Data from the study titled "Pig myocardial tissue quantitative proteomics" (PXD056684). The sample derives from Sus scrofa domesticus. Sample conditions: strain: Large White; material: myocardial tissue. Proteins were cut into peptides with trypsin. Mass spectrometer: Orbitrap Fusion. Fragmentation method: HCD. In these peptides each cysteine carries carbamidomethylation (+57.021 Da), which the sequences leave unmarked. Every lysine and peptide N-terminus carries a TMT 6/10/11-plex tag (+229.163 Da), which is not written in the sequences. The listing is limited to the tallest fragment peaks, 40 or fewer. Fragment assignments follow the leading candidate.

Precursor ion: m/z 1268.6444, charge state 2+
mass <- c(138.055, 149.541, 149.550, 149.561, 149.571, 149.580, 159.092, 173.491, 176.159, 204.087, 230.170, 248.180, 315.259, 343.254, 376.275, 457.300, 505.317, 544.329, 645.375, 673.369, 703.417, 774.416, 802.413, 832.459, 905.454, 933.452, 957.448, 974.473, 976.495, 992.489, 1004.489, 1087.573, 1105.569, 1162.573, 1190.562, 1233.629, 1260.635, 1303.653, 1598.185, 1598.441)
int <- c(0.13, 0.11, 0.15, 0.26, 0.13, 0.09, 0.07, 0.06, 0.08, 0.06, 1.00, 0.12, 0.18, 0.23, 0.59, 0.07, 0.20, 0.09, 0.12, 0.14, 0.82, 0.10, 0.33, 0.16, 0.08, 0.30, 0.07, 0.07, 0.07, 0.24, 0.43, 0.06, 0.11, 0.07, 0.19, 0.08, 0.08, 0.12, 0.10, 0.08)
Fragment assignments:
- 376.275: y1
- 505.317: y2
- 703.417: y4
- 832.459: y5
- 992.489: y6
- 1105.569: y7
- 1233.629: y8
- 343.254: b1
- 457.300: b3
- 544.329: b4
- 673.369: b5
- 802.413: b6
- 933.452: b7
- 1004.489: b8
- 1190.562: b9
- 1303.653: b10
- 974.473: y6-H2O
- 1087.573: y7-H2O
- 315.259: a1
- 645.375: a5
- 774.416: a6
- 905.454: a7
- 976.495: a8
- 1162.573: a9
- 159.092: Imm-W
- 230.170: intact tag
First choice: IGGSEEMAWLQICEPTEK
ID confidence: 99%
Modifications: only the fixed ones | Elemental formula: C105[13C]8H180N24[15N]2O35S2 | Cleavages seen: 15 of 17 | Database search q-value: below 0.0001 | Measured neutral mass: 2535.274 Da | Residues the ladder does not order: P15-T16